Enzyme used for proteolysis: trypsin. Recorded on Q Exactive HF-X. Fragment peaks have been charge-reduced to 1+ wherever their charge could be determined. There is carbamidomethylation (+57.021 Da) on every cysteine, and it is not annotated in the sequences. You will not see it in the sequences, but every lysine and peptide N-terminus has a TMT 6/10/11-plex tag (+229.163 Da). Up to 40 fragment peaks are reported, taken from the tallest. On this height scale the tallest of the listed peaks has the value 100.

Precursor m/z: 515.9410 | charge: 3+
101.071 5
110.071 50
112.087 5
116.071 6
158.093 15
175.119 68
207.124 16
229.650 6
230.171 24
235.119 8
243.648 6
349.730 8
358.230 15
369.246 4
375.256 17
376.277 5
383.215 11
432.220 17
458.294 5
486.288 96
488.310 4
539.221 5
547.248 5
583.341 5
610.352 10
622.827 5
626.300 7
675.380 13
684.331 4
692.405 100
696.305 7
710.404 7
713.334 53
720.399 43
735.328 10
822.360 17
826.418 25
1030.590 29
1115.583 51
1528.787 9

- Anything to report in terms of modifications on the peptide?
  No.

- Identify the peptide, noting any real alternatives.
  QQPHISNEAHR - high, 99%

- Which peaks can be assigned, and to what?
  y1+ 175.119, y3+ 383.215, y5+ 626.300, y6+ 713.334, y7+ 826.418, b1+ 358.230, b2+ 486.288, b3+ 583.341, b4+ 720.399, y1-NH3+ 158.093, y6-NH3+ 696.305, a2+ 458.294, a4+ 692.405, internal PH-CO 207.124, internal PH 235.119, immonium Q 101.071, immonium H 110.071, immonium R-NH3 112.087, whole tag 230.171